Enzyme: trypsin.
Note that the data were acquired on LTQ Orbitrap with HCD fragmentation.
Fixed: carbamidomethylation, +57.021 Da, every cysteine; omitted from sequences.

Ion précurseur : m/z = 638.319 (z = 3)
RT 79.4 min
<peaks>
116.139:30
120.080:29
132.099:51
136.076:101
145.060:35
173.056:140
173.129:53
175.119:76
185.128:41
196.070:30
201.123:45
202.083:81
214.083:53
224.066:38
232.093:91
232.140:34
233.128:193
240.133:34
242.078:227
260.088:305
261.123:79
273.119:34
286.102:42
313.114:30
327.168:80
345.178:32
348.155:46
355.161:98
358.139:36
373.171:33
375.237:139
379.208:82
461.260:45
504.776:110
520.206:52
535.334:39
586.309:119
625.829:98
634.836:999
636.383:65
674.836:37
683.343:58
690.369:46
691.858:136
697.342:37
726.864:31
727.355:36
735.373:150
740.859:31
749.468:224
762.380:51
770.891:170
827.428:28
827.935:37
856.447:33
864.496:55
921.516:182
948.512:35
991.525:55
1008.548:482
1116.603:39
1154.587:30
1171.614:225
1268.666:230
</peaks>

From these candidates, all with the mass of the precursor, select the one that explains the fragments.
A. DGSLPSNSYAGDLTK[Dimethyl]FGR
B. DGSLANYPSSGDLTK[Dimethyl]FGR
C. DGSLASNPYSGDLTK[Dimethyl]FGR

Candidate C. Matched fragment ions of the b and y series: 15 for A, 18 for B and 23 for C.

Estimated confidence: probable
Identified fragments: 634.836 y11²⁺ | 1008.548 y9 | 260.088 b3 | 1268.666 y11 | 242.078 b3-H2O | 1171.614 y10 | 749.468 y6 | 233.128 int(PY-CO) | 921.516 y8 | 770.891 y14²⁺ | 735.373 y13²⁺ | 173.056 b2 | 375.237 y6²⁺ | 691.858 y12²⁺ | 586.309 y10²⁺ | 504.776 y9²⁺ | 136.076 imm Y | 355.161 b4-H2O | 625.829 y11-H2O²⁺ | 232.093 a3 | 379.208 y3 | 202.083 int(SN) | 261.123 int(PY) | 175.119 y1 | 636.383 y5 | 683.343 y12-NH3²⁺ | 991.525 y9-NH3 | 864.496 y7 | 173.129 int(SL-CO) | 520.206 int(PYSGD) | 762.380 y14-NH3²⁺ | 348.155 int(PYS) | 201.123 int(SL) | 461.260 y8²⁺ | 185.128 int(LA) | 535.334 y4 | 827.935 y15²⁺ iso1 | 145.060 a2 | 232.140 y2 | 273.119 int(ASN) | 373.171 b4 | 345.178 a4 | 726.864 y13-NH3²⁺ | 1154.587 y10-NH3 | 120.080 imm F | 827.428 y15²⁺